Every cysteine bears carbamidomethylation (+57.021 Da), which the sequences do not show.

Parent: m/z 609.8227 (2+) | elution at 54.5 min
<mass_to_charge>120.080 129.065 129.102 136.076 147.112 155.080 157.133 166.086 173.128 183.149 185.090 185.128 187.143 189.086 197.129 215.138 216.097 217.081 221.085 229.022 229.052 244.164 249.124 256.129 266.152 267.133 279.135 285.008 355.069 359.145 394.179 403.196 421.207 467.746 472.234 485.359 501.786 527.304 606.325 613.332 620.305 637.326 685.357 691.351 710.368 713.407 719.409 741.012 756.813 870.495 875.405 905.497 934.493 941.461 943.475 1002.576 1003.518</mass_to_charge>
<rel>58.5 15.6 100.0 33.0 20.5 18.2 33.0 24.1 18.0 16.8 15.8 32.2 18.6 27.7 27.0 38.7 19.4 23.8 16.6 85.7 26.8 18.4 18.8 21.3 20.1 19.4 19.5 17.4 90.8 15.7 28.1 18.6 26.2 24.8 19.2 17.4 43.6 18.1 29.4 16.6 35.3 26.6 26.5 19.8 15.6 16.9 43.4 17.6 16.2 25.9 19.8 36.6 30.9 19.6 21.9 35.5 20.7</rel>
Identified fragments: {"y1": 147.112, "y3": 394.179, "y5": 606.325, "y6": 719.409, "y8": 905.497, "y9": 1002.576, "y9 2+": 501.786, "b2": 217.081, "y1-H2O": 129.102, "a2": 189.086}
Best hit: SEPSVIIVSCK
Certainty: firm, 99%
Could also be: none
Mass error: -1.4 ppm; Bond coverage: 6 of 10; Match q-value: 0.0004; Species: Homo sapiens; Neutral mass: 1217.631 Da; Order taken from the database: S1-E2, S4-V5, I7-V8, S9-C10

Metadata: Organism(s): Homo sapiens. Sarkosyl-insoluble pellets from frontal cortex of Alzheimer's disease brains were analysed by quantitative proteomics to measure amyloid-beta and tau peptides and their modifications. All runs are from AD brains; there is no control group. The peptides result from digestion with trypsin. Which instrument and fragmentation? Orbitrap Eclipse and HCD.